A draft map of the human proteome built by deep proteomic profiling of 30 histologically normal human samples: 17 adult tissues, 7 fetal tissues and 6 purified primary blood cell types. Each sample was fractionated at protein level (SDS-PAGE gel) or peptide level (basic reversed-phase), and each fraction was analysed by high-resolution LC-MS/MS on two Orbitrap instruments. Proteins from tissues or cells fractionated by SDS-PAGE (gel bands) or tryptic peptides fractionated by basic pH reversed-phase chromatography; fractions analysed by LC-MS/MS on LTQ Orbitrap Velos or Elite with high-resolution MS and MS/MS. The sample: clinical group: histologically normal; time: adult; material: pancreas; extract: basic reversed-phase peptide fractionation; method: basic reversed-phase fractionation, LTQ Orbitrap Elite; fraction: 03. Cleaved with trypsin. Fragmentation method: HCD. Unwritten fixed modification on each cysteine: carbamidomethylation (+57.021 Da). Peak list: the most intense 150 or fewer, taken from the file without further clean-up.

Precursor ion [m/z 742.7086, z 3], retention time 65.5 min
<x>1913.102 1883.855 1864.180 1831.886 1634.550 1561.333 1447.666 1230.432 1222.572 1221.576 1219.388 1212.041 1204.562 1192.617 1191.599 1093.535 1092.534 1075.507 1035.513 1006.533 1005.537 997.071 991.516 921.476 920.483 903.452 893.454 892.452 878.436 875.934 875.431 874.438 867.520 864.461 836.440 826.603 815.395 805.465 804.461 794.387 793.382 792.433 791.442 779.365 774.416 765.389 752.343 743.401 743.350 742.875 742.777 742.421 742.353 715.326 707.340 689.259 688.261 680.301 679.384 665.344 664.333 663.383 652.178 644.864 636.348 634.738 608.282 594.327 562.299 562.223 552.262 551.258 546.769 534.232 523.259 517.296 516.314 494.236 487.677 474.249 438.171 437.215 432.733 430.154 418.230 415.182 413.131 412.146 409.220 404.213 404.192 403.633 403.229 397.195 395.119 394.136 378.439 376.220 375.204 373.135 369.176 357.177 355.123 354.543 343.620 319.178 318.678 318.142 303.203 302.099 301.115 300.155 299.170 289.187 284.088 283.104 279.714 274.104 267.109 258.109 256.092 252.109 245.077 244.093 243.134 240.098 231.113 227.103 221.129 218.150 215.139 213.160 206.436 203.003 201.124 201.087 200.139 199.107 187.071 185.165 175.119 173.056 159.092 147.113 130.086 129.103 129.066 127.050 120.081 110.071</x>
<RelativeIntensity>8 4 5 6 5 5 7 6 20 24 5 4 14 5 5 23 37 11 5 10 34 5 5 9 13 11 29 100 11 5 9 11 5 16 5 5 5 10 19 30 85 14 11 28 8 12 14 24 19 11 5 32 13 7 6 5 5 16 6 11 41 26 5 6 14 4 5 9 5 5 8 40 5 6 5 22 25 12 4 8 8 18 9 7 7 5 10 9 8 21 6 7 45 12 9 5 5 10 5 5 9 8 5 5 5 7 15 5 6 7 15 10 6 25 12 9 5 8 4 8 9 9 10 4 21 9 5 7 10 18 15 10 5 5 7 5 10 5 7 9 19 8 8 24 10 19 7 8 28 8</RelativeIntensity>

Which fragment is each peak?
| m/z | ion |
|---|---|
| 147.113 | y(1) +K |
| 218.150 | y(2) +A |
| 289.187 | y(3) +A |
| 403.229 | y(4) +N |
| 516.314 | y(5) +I |
| 663.383 | y(6) +F |
| 791.442 | y(7) +Q |
| 920.483 | y(8) +E |
| 1035.513 | y(9) +N[Deamidated] |
| 1092.534 | y(10) +G |
| 546.769 | y(10)²⁺ |
| 1221.576 | y(11) +E |
| 300.155 | b(3) +LGE |
| 437.215 | b(4) +H |
| 551.258 | b(5) +N |
| 793.382 | b(7) +IE |
| 397.195 | b(7)²⁺ |
| 892.452 | b(8) +V |
| 1005.537 | b(9) +L |
| 1191.599 | b(11) +EG |
| 129.103 | y(1)-H2O |
| 130.086 | y(1)-NH3 |
| 200.139 | y(2)-H2O |
| 201.124 | y(2)-NH3 |
| 774.416 | y(7)-NH3 |
| 903.452 | y(8)-NH3 |
| 1075.507 | y(10)-NH3 |
| 534.232 | b(5)-NH3 |
| 874.438 | b(8)-H2O |
| 875.431 | b(8)-NH3 |
| 409.220 | a(4) |
| 523.259 | a(5) |
| 765.389 | a(7) |
| 864.461 | a(8) |
| 173.056 | GN[Deamidated] internal |
| 185.165 | VL-CO internal |
| 187.071 | GE internal |
| 213.160 | VL internal |
| 215.139 | IE-CO internal |
| 240.098 | EQ-H2O internal |
| 243.134 | IE internal |
| 245.077 | N[Deamidated]E internal |
| 252.109 | HN internal |
| 258.109 | EQ internal |
| 267.109 | EH internal |
| 284.088 | EGN[Deamidated]-H2O internal |
| 299.170 | INA internal |
| 302.099 | EGN[Deamidated] internal |
| 355.123 | N[Deamidated]EQ-H2O internal |
| 357.177 | NIE internal |
| 373.135 | N[Deamidated]EQ internal |
| 375.204 | FIN internal |
| 415.182 | LEGN[Deamidated] internal |
| 430.154 | GN[Deamidated]EQ internal |
| 438.171 | GEHN internal |
| 494.236 | EHNI internal |
| 110.071 | immonium H |
| 120.081 | immonium F |
| 552.262 | b(5) M+1 |
| 794.387 | b(7) M+1 |
| 893.454 | b(8) M+1 |
| 1006.533 | b(9) M+1 |
| 1093.535 | y(10) M+1 |
| 1222.572 | y(11) M+1 |

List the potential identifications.
LGEHNIEVLEGN[Deamidated]EQFINAAK [fairly high] or LGEHNIEVLEGNEQ[Deamidated]FINAAK [very low]
The doubt is over which residue is modified.

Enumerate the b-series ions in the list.
b3, b4, b5, b7, b8, b9 and b11.